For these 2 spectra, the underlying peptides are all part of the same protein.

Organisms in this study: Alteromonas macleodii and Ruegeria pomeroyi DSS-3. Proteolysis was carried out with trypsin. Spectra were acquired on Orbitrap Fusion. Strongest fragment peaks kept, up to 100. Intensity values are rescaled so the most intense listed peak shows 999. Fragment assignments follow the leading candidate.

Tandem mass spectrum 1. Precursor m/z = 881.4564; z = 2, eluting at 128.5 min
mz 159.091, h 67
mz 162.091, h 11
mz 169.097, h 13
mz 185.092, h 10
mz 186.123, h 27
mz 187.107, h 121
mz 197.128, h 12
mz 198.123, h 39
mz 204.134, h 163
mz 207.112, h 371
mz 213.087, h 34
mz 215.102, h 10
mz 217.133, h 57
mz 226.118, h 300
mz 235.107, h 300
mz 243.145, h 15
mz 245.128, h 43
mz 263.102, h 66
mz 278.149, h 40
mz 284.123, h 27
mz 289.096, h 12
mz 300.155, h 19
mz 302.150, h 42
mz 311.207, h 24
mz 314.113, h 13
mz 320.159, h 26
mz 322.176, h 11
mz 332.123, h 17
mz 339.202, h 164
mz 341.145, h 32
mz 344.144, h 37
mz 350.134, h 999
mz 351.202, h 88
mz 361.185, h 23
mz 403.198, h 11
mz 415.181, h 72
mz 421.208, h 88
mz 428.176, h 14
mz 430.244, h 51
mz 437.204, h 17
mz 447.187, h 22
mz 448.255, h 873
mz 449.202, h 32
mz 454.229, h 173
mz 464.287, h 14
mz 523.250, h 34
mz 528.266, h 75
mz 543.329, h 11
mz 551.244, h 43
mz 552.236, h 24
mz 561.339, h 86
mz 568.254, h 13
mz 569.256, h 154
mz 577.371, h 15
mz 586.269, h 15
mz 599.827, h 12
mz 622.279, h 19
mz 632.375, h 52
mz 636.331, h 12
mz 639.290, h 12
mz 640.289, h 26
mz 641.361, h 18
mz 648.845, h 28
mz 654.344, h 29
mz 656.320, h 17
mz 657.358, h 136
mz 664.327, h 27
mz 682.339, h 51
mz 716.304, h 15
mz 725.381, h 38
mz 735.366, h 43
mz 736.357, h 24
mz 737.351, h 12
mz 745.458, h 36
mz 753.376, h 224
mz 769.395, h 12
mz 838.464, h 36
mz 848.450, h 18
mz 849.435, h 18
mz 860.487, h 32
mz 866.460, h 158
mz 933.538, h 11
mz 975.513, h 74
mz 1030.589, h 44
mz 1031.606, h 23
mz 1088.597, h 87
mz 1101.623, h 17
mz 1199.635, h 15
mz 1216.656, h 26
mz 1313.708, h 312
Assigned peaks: 204.134 is y2 +GK, 351.202 is y3 +F, 448.255 is y4 +P, 561.339 is y5 +I, 632.375 is y6 +A, 745.458 is y7 +L, 860.487 is y8 +D, 975.513 is y9 +D, 1088.597 is y10 +I, 1216.656 is y11 +Q, 1313.708 is y12 +P, 657.358 is y12++, 235.107 is b2 +SF, 350.134 is b3 +D, 449.202 is b4 +V, 186.123 is y2-H2O, 187.107 is y2-NH3, 430.244 is y4-H2O, 1199.635 is y11-NH3, 599.827 is y11-H2O++, 648.845 is y12-NH3++, 332.123 is b3-H2O, 207.112 is a2, 421.208 is a4, 197.128 is VP internal, 198.123 is PQ-CO internal, 215.102 is DV internal, 217.133 is PF-CO internal, 226.118 is PQ internal, 245.128 is PF internal, 263.102 is FD internal, 300.155 is DLA internal, 302.150 is PFG internal, 339.202 is PQI internal, 344.144 is IDD internal, 415.181 is DDLA internal, 454.229 is PQID internal, 569.256 is PQIDD internal, 682.339 is PQIDDL internal
Best candidate: SFDVPQIDDLAIPFGK
How sure: 0.99
Likely interfering peptide: DAGC(cam)QIAPENSWPDAPGDAIIFGLK/3 at m/z 881.42, with 464.287 is y4, 577.371 is y5, 716.304 is b7, 933.538 is y9, 1030.589 is y10, 1101.623 is y11

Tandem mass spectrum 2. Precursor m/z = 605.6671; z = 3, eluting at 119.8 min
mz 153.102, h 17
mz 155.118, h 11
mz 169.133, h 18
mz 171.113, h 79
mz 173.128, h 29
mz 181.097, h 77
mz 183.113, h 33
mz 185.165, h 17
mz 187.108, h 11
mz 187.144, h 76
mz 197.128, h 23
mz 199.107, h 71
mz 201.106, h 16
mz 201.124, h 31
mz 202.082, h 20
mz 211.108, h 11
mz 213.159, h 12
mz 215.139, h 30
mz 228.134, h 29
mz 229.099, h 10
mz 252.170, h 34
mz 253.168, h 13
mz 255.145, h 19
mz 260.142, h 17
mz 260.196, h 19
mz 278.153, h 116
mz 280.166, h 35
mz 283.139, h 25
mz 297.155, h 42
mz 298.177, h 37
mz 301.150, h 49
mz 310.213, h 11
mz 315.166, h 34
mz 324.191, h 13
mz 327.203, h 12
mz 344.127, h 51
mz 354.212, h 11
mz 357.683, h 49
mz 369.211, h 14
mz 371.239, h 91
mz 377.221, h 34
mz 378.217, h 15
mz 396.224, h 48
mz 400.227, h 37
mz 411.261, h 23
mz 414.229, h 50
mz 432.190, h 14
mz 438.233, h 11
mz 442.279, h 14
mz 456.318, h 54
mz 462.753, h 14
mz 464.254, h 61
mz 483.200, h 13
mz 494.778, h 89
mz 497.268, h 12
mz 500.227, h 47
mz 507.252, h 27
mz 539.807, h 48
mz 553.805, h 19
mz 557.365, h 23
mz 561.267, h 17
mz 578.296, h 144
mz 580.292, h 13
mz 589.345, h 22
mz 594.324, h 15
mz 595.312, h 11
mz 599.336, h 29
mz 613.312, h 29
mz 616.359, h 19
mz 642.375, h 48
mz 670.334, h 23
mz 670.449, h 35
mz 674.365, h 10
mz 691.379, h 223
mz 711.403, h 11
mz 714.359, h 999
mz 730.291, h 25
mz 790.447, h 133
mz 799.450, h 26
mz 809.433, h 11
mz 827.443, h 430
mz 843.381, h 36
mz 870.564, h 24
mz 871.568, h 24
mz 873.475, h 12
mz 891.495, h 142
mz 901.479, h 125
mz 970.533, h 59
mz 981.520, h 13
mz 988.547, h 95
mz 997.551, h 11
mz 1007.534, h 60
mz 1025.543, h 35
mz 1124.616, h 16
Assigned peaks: 278.153 is y2 +MK, 377.221 is y3 +V, 464.254 is y4 +S, 578.296 is y5 +N, 691.379 is y6 +I, 790.447 is y7 +V, 891.495 is y8 +T, 988.547 is y9 +P, 494.778 is y9++, 215.139 is b2 +TL, 371.239 is b3 +R, 599.336 is b5 +PM, 714.359 is b6 +D, 357.683 is b6++, 827.443 is b7 +L, 414.229 is b7++, 462.753 is b8++ +P, 1025.543 is b9 +T, 1124.616 is b10 +V, 260.142 is y2-H2O, 561.267 is y5-NH3, 970.533 is y9-H2O, 197.128 is b2-H2O, 354.212 is b3-NH3, 809.433 is b7-H2O, 1007.534 is b9-H2O, 553.805 is b10-H2O++, 187.144 is a2, 799.450 is a7, 997.551 is a9, 171.113 is PT-CO internal, 173.128 is TV-CO internal, 181.097 is PT-H2O internal, 183.113 is TV-H2O internal, 185.165 is VI-CO internal, 187.108 is SV internal, 199.107 is PT internal, 201.106 is PM-CO internal, 201.124 is TV internal, 202.082 is NS internal, 213.159 is VI internal, 228.134 is IN internal, 229.099 is PM internal, 280.166 is PTV-H2O internal, 283.139 is NSV-H2O internal, 297.155 is INS-H2O internal, 298.177 is PTV internal, 301.150 is NSV internal, 315.166 is INS internal, 327.203 is VIN internal, 344.127 is PMD internal, 411.261 is LPTV internal, 432.190 is NSVM internal, 500.227 is RPMD internal
Best candidate: TLRPMDLPTVINSVMK
How sure: 0.99
Likely interfering peptide: AGDKDADGLVSLLTPVIK/3 at m/z 604.68, with 260.196 is y2, 456.318 is y4, 557.365 is y5, 670.449 is y6, 843.381 is b9, 870.564 is y8

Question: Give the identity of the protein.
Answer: Pyruvate dehydrogenase E1 component subunit beta (pdhB, Q5LR88, Ruegeria pomeroyi).

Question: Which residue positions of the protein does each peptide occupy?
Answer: SFDVPQIDDLAIPFGK (313-328), TLRPMDLPTVINSVMK (371-386).

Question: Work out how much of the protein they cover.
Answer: Residue count: 32 covered of 459 total (7%).